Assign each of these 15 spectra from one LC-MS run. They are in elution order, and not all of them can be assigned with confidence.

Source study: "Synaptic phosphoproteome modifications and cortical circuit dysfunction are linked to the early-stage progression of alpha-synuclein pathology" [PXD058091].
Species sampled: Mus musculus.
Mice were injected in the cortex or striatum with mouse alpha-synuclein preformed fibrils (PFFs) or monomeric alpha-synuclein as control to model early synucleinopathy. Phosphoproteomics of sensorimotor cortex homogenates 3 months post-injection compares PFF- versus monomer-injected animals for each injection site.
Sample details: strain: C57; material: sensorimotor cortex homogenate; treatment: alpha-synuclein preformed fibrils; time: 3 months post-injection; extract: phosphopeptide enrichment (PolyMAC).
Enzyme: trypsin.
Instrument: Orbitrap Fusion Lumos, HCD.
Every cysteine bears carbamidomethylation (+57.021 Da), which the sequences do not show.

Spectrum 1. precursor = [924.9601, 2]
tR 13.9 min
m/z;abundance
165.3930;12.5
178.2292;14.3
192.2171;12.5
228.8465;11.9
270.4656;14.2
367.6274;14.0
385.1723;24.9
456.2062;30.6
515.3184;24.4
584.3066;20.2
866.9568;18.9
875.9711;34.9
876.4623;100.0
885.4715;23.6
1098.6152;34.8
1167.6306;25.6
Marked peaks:
515.3184 y5
1098.6152 y11
385.1723 b4
456.2062 b5
584.3066 b6
1167.6306 y12-98
875.9711 parent-98^2
Sequence: SPAEAKS[Phospho]PAEAKSPATVK
Posterior probability: 85%
Competing matches: something unlisted (15%)
Monoisotopic mass: 1847.9030 Da; Precursor error: +1.4 ppm; Explained intensity: 47%

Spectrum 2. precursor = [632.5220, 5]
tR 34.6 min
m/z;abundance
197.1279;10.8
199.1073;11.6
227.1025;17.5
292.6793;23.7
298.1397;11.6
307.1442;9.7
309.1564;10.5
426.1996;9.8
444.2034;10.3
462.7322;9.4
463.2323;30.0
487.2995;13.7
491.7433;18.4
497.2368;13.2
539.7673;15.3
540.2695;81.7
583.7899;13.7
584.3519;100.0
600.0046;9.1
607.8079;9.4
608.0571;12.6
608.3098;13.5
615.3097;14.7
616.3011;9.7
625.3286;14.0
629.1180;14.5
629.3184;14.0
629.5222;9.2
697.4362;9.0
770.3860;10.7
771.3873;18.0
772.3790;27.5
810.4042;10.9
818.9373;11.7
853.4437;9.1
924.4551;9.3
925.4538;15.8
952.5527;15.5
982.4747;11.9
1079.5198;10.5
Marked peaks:
307.1442 y2
444.2034 y3
772.3790 y6
810.4042 b13^2
853.4437 y7-18
982.4747 y8-18
491.7433 y8-18^2
629.1180 parent-17^5
629.3184 parent-17^5 iso1
629.5222 parent-17^5 iso2
Sequence: QLQQQREEKEQHGLQLQGEVSQLHCK
Posterior probability: 60%
Competing matches: something unlisted (40%)

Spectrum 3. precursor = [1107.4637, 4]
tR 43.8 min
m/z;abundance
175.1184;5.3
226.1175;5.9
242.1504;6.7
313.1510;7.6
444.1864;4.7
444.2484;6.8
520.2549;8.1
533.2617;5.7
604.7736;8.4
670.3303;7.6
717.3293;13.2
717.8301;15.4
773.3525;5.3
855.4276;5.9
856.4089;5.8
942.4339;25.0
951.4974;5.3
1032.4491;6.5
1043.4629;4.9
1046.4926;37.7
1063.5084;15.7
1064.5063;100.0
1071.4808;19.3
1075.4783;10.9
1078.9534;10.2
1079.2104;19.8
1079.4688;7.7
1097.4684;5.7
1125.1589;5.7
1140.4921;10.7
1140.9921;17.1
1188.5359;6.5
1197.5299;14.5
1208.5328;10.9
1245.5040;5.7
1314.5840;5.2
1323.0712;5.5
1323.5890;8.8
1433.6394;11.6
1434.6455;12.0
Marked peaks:
175.1184 y1
533.2617 y4
670.3303 y5
942.4339 y8
1071.4808 y9
1208.5328 y10
604.7736 y10^2
1433.6394 y12
717.3293 y12^2
1032.4491 y18^2
1140.4921 y20^2
1043.4629 y29^3
773.3525 y13-17^2
1188.5359 y21-17^2
1434.6455 y27-17^2
1245.5040 b23-18^2
242.1504 internal GAL
717.8301 y12^2 iso1
1140.9921 y20^2 iso1
Sequence: QDS[Phospho]QDNCKGWNEGALGGHLSESGVEEEPQHESGQHQTER
Posterior probability: 65%
Competing matches: QDSQDNCKGWNEGALGGHLS[Phospho]ESGVEEEPQHESGQHQTER (20%); something unlisted (15%)
Too few site-determining ions to place the modification firmly.

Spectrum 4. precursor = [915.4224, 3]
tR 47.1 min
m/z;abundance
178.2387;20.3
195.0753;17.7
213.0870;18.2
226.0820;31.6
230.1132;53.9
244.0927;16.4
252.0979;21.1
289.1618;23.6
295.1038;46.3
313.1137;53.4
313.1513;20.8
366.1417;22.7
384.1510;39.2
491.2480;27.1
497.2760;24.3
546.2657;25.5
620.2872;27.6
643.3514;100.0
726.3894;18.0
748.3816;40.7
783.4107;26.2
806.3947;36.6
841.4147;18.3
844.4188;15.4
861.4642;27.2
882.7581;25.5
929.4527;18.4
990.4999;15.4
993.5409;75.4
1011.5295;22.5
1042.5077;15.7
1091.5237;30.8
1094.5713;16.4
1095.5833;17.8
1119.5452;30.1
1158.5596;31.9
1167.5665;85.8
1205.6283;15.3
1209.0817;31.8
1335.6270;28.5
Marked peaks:
491.2480 y4
620.2872 y5
748.3816 y6
861.4642 y7
990.4999 y8
1119.5452 y9
1335.6270 y11
1167.5665 y20^2
230.1132 b2
1158.5596 y20-18^2
1209.0817 y21-98^2
213.0870 b2-17
313.1513 b3-98
882.7581 parent-98^3
Sequence: TQT[Phospho]PSETRDISISEEEIKESQEK
Posterior probability: 80%
Competing matches: something unlisted (20%)

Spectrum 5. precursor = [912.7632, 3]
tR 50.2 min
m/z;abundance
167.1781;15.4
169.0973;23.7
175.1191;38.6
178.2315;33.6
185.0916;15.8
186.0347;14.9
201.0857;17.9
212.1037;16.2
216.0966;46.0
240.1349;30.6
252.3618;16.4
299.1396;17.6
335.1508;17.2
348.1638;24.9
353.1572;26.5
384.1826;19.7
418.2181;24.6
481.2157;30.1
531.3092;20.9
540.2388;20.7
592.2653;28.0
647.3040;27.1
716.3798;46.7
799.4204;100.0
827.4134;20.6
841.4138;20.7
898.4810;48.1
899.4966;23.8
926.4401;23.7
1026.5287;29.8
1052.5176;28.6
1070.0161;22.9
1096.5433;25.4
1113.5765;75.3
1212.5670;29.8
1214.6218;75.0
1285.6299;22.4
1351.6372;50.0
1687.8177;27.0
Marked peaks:
175.1191 y1
418.2181 y3
531.3092 y4
716.3798 y6
216.0966 b2
353.1572 b3
481.2157 b4
592.2653 b10^2
799.4204 y7-98
898.4810 y8-98
1026.5287 y9-98
1113.5765 y10-98
1214.6218 y11-98
335.1508 b3-18
540.2388 b9-17^2
647.3040 b11-18^2
Sequence: SQHQTKEEQSQITSQVT[Phospho]GQIGWR
Posterior probability: 99%
Monoisotopic mass: 2735.2664 Da; Precursor error: +0.5 ppm; Explained intensity: 55%

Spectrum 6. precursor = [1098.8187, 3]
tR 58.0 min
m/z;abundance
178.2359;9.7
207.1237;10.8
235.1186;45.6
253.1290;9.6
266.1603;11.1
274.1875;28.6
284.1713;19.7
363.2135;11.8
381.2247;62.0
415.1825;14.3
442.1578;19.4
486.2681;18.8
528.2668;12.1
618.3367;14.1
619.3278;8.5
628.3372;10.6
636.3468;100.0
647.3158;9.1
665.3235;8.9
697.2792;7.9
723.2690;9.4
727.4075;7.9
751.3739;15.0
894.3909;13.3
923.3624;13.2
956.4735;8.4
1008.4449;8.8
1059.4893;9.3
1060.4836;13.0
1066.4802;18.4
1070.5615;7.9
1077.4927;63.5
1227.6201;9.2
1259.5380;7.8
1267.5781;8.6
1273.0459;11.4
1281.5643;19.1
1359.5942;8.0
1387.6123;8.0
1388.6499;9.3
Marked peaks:
284.1713 y2
381.2247 y3
636.3468 y6
751.3739 y7
1077.4927 y10
415.1825 b4
528.2668 b5
665.3235 b6
894.3909 b8
1008.4449 b9
266.1603 y2-18
363.2135 y3-18
618.3367 y6-18
1059.4893 y10-18
647.3158 b6-18
207.1237 internal HP-28
235.1186 internal HP
442.1578 internal PNDD
Sequence: TPSELHNDNFSLSTIAEGS[Phospho]HPNDDPSAPHK
Posterior probability: 30%
Competing matches: TPSELHNDNFS[Phospho]LSTIAEGSHPNDDPSAPHK (25%); TPSELHNDNFSLS[Phospho]TIAEGSHPNDDPSAPHK (20%); TPSELHNDNFSLST[Phospho]IAEGSHPNDDPSAPHK (10%)
Too few site-determining ions to place the modification firmly.
Likely interfering peptide: DQSGEYECSALNDVAAPDVR, 2+, precursor 1098.48. Ions: y2 274.1875, y4 486.2681, y6 628.3372, y7 727.4075, y9 956.4735

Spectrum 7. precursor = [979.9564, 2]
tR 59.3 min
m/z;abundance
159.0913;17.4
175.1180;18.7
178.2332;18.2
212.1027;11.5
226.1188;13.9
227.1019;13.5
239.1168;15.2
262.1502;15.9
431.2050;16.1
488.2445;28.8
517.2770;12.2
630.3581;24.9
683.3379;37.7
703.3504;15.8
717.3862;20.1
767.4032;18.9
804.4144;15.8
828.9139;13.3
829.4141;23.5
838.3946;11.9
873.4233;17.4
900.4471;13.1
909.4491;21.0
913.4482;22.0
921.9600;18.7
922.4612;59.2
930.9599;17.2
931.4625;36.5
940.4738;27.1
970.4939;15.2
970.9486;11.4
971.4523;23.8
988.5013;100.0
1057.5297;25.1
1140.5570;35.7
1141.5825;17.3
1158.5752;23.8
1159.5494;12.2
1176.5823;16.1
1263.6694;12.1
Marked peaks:
175.1180 y1
262.1502 y2
630.3581 y6
717.3862 y7
988.5013 y10
838.3946 y16^2
431.2050 b3
703.3504 b6
1158.5752 y12-98
873.4233 b8-98
930.9599 parent-98^2
970.9486 parent-18^2
971.4523 parent-17^2
517.2770 internal PFSGK
159.0913 W immonium
931.4625 parent-98^2 iso1
Sequence: WPFSGKTS[Phospho]PSSSPASLSR
Posterior probability: 98%
Monoisotopic mass: 1957.8935 Da; Precursor error: +2.4 ppm; Explained intensity: 43%

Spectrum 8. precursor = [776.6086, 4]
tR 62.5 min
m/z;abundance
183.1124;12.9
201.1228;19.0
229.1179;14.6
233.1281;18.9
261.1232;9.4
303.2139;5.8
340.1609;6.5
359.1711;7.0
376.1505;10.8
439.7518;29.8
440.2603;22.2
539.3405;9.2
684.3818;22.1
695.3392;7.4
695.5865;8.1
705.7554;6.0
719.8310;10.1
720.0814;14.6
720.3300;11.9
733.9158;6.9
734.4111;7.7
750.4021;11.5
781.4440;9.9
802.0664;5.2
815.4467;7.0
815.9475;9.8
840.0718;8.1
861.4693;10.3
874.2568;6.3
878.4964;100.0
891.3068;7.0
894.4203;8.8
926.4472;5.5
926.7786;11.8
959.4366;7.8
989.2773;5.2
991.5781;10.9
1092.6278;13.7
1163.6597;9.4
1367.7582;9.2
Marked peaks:
303.2139 y2
539.3405 y4
781.4440 y6
878.4964 y7
439.7518 y7^2
991.5781 y8
1092.6278 y9
1163.6597 y10
1367.7582 y12
684.3818 y12^2
733.9158 y13^2
815.4467 y14^2
229.1179 b2
861.4693 y7-17
201.1228 a2
233.1281 internal PY-28
261.1232 internal PY
340.1609 internal PNQ
376.1505 internal DPY
734.4111 y13^2 iso1
815.9475 y14^2 iso1
Sequence: LDPYDS[Phospho]SEDDKEYVGFATLPNQVHRK
Posterior probability: 40%
Competing matches: LDPYDSS[Phospho]EDDKEYVGFATLPNQVHRK (35%); LDPY[Phospho]DSSEDDKEYVGFATLPNQVHRK (15%)
Too few site-determining ions to place the modification firmly.

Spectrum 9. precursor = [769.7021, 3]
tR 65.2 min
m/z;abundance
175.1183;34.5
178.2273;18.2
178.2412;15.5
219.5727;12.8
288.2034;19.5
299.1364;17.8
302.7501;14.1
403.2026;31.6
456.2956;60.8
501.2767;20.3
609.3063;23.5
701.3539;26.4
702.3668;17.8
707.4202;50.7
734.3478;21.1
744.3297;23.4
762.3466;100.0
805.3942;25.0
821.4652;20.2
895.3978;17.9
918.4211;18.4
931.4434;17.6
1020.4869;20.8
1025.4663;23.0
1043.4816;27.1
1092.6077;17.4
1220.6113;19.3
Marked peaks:
175.1183 y1
456.2956 y4
805.3942 y7
403.2026 y7^2
1020.4869 y9
762.3466 b7
1043.4816 b10
707.4202 y7-98
821.4652 y8-98
744.3297 b7-18
1025.4663 b10-18
734.3478 a7
Sequence: KSDCTGLPPSMLTNPAT[Phospho]PLAR
Posterior probability: 90%
Monoisotopic mass: 2306.0800 Da; Precursor error: +1.9 ppm; Explained intensity: 61%

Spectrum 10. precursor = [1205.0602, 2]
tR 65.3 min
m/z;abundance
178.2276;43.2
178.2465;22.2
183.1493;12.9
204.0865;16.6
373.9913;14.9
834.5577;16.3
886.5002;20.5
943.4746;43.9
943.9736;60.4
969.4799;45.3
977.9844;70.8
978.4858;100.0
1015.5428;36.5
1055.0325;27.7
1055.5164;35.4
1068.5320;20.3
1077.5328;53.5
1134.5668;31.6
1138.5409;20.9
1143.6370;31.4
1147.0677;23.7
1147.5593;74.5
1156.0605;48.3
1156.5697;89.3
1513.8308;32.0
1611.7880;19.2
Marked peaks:
886.5002 y7
1015.5428 y8
1143.6370 y9
1513.8308 y12
943.4746 y15^2
977.9844 y16-98^2
1156.0605 parent-98^2
943.9736 y15^2 iso1
978.4858 y16-98^2 iso1
1156.5697 parent-98^2 iso1
Sequence: SAPTS[Phospho]PCDQELKELENNIRK
Posterior probability: 80%
Competing matches: S[Phospho]APTSPCDQELKELENNIRK (10%); something unlisted (10%)
Too few site-determining ions to place the modification firmly.

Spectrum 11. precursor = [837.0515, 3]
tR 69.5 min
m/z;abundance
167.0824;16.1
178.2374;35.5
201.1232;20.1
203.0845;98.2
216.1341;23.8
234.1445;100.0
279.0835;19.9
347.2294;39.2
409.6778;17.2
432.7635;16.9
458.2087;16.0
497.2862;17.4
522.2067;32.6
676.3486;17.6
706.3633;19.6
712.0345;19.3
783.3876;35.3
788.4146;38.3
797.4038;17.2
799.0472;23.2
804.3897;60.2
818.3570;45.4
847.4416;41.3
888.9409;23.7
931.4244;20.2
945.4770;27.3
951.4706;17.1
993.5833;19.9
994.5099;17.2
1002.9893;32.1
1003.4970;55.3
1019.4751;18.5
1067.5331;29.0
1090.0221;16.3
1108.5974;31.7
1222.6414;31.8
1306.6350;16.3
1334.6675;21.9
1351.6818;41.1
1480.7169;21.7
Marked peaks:
234.1445 y2
347.2294 y3
432.7635 y7^2
993.5833 y8
497.2862 y8^2
1108.5974 y9
1222.6414 y10
1351.6818 y11
676.3486 y11^2
1480.7169 y12
797.4038 y13^2
279.0835 b2
522.2067 b4
216.1341 y2-18
1334.6675 y11-17
788.4146 y13-18^2
888.9409 y15-98^2
945.4770 y16-98^2
1002.9893 y17-98^2
458.2087 b4-64
818.3570 b7-98
409.6778 b7-98^2
931.4244 b8-98
804.3897 parent-98^3
201.1232 internal LS
1003.4970 y17-98^2 iso1
Sequence: MM[Oxidation]KDIS[Phospho]NLEENDETRFILSK
Posterior probability: 60%
Competing matches: M[Oxidation]MKDIS[Phospho]NLEENDETRFILSK (40%)
Too few site-determining ions to place the modification firmly.

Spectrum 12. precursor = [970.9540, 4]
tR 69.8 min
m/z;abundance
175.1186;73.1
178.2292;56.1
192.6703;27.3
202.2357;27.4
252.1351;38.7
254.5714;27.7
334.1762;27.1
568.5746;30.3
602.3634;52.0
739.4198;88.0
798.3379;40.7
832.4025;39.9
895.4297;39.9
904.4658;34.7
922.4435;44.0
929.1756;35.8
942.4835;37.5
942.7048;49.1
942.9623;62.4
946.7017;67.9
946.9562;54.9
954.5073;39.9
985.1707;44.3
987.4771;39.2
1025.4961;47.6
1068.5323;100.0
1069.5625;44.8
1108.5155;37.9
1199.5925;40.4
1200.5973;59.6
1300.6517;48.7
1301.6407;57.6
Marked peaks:
175.1186 y1
602.3634 y5
739.4198 y6
954.5073 y8
1199.5925 y10
334.1762 b3
987.4771 b9
1300.6517 b12
1200.5973 y10 iso1
Sequence: GIYSCIHGVAIEERQSVMNS[Phospho]PTATMNNTHSNILR
Posterior probability: 45%
Competing matches: GIYSCIHGVAIEERQS[Phospho]VMNSPTATMNNTHSNILR (10%); something unlisted (45%)
Too few site-determining ions to place the modification firmly.

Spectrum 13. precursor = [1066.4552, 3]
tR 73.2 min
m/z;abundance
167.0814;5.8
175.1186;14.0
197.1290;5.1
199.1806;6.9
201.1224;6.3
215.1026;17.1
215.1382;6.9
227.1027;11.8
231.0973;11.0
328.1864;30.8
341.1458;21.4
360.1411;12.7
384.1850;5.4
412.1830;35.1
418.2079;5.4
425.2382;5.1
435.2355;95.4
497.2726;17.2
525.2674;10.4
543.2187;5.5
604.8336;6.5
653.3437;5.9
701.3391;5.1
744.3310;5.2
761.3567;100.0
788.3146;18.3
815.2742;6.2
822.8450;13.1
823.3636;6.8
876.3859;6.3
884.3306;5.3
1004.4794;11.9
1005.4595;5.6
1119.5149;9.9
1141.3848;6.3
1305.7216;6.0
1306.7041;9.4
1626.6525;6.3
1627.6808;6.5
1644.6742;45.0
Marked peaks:
175.1186 y1
435.2355 y3
761.3567 y6
876.3859 y7
1004.4794 y8
1119.5149 y9
215.1026 b2
328.1864 b3
418.2079 y3-17
744.3310 y6-17
1644.6742 y14-98
822.8450 y14-98^2
197.1290 internal IT-18
215.1382 internal IT
227.1027 internal PE
231.0973 internal TE
341.1458 internal PEN
360.1411 internal TEE
412.1830 internal PENA
525.2674 internal PENAL
Sequence: VDIITEEMPENALPS[Phospho]DEDDKDPNDPYR
Posterior probability: 90%
Monoisotopic mass: 3196.3432 Da; Precursor error: +0.2 ppm; Explained intensity: 76%

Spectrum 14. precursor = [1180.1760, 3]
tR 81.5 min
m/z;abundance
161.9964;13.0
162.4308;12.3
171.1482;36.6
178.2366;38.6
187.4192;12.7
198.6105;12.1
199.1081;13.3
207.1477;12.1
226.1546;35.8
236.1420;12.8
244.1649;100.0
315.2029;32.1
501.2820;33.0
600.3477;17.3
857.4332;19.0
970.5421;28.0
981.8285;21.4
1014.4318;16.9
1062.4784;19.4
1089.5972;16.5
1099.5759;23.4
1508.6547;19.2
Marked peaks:
244.1649 y2
315.2029 y3
501.2820 y4
600.3477 y5
970.5421 y8
1099.5759 y9
226.1546 y2-18
171.1482 a2
Sequence: VVKPT[Phospho]PIADHDS[Phospho]ESDDEEDSLELQEVWAPK
Posterior probability: 15%
Competing matches: VVKPT[Phospho]PIADHDSES[Phospho]DDEEDSLELQEVWAPK (15%); VVKPT[Phospho]PIADHDSESDDEEDS[Phospho]LELQEVWAPK (15%); VVKPTPIADHDS[Phospho]ES[Phospho]DDEEDSLELQEVWAPK (5%); something unlisted (50%)
Too few site-determining ions to place the modification firmly.

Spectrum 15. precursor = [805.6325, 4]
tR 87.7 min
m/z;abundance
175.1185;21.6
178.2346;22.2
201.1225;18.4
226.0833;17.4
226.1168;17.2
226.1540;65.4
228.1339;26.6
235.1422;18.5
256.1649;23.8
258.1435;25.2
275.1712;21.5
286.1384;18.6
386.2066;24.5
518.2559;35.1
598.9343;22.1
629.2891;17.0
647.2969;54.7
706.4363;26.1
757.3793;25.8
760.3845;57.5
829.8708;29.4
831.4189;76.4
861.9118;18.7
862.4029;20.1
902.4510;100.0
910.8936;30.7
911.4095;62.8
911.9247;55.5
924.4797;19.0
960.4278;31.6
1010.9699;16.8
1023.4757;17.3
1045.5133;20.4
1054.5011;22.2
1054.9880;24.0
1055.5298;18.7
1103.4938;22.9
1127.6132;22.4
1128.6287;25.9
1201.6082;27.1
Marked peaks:
275.1712 y2
518.2559 y4
647.2969 y5
760.3845 y6
831.4189 y7
902.4510 y8
1201.6082 y11
226.1540 b2
910.8936 b15^2
960.4278 b16^2
258.1435 y2-17
386.2066 y3-18
629.2891 y5-18
861.9118 b15-98^2
256.1649 internal VVG
286.1384 internal VGE
Sequence: KPSEDEKGFKDTS[Phospho]QYVVGELAALENEQK
Posterior probability: 35%
Competing matches: KPS[Phospho]EDEKGFKDTSQYVVGELAALENEQK (35%); KPSEDEKGFKDT[Phospho]SQYVVGELAALENEQK (15%); something unlisted (15%)
Too few site-determining ions to place the modification firmly.